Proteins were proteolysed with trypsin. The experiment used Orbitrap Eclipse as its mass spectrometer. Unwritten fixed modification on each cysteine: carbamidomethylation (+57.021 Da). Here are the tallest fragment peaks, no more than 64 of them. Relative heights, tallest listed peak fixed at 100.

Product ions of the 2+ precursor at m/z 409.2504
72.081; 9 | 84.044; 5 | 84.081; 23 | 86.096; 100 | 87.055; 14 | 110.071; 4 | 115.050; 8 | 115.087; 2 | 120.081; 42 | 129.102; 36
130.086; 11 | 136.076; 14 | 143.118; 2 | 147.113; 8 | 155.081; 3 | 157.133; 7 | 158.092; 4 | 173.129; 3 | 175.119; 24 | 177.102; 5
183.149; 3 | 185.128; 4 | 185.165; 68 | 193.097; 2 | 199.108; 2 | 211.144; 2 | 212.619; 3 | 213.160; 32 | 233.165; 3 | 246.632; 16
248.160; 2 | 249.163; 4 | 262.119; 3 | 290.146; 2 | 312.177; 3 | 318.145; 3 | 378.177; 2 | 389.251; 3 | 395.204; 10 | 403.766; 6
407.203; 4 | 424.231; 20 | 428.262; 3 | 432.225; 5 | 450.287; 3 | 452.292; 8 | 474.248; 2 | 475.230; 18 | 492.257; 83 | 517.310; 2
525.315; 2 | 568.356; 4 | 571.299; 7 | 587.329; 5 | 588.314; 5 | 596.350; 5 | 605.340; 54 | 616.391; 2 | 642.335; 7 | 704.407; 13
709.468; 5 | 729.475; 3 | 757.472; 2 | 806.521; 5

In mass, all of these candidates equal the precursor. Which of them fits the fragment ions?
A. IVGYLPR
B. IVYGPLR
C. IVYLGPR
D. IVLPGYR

Option D, IVLPGYR. b and y ions with a match: 4 for A, 4 for B, 4 for C and 7 for D.

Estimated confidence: confident
Fragment annotation: {"175.119": "y1", "395.204": "y3", "492.257": "y4", "246.632": "y4 2+", "605.340": "y5", "704.407": "y6", "213.160": "b2", "158.092": "y1-NH3", "378.177": "y3-NH3", "474.248": "y4-H2O", "475.230": "y4-NH3", "588.314": "y5-NH3", "185.165": "a2", "155.081": "PG internal", "183.149": "LP-CO internal", "211.144": "LP internal", "318.145": "PGY internal", "72.081": "V immonium", "86.096": "L/I immonium", "136.076": "Y immonium"}